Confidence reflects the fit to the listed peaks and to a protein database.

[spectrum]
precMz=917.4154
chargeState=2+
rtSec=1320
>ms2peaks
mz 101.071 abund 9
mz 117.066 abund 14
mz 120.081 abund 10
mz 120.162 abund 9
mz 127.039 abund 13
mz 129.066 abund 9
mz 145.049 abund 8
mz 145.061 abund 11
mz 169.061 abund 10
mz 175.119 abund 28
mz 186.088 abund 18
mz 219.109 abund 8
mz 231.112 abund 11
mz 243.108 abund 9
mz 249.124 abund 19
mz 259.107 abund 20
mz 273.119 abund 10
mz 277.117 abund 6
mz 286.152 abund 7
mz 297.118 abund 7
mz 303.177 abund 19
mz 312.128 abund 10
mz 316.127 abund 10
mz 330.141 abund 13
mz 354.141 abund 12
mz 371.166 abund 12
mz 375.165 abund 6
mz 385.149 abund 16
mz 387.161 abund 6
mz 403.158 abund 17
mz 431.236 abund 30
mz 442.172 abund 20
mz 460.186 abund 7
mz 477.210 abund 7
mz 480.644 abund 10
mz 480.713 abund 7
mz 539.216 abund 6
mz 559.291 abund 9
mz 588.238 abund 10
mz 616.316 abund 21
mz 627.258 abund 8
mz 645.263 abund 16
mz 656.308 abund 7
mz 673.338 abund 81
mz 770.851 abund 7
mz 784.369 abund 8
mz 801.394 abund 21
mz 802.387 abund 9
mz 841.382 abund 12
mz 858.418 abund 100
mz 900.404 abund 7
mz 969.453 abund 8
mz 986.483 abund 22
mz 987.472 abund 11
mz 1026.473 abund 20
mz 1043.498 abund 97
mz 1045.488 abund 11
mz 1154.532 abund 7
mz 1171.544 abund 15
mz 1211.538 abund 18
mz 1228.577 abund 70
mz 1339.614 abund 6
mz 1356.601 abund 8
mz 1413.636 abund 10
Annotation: 101.071 (Imm-Q) | 117.066 (GS-CO internal) | 120.081 (Imm-F) | 145.061 (GS internal) | 175.119 (y1+) | 186.088 (GQ internal) | 243.108 (GQG internal) | 249.124 (a2+) | 259.107 (b2-H2O+) | 273.119 (SGQ internal) | 277.117 (b2+) | 286.152 (y2-NH3+) | 303.177 (y2+) | 316.127 (b3-H2O+) | 330.141 (GSGQ internal) | 371.166 (GQGQ internal) | 403.158 (b4-H2O+) | 431.236 (y3+) | 460.186 (b5-H2O+) | 559.291 (y4+) | 588.238 (b6-H2O+) | 616.316 (y5+) | 645.263 (b7-H2O+) | 656.308 (y6-NH3+) | 673.338 (y6+) | 770.851 (y16-NH3++) | 784.369 (y7-NH3+) | 801.394 (y7+) | 841.382 (y8-NH3+) | 858.418 (y8+) | 969.453 (y9-NH3+) | 986.483 (y9+) | 1026.473 (y10-NH3+) | 1043.498 (y10+) | 1154.532 (y11-NH3+) | 1171.544 (y11+) | 1211.538 (y12-NH3+) | 1228.577 (y12+) | 1339.614 (y13-NH3+)
Best hit: EFGSGQGQGQGQGGQQQR
Confidence in the match: firm
Other candidates: none found
Chemical formula: C72H112N28O29 | Intensity explained: 78% | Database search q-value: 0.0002 | Source protein: LD07162p (vig, Q9V426) | Species: Drosophila melanogaster | Measured neutral mass: 1832.816 Da

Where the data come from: This sample is of Drosophila melanogaster origin. Digested with trypsin. For these measurements the instrument was Q Exactive and fragmentation was done by HCD.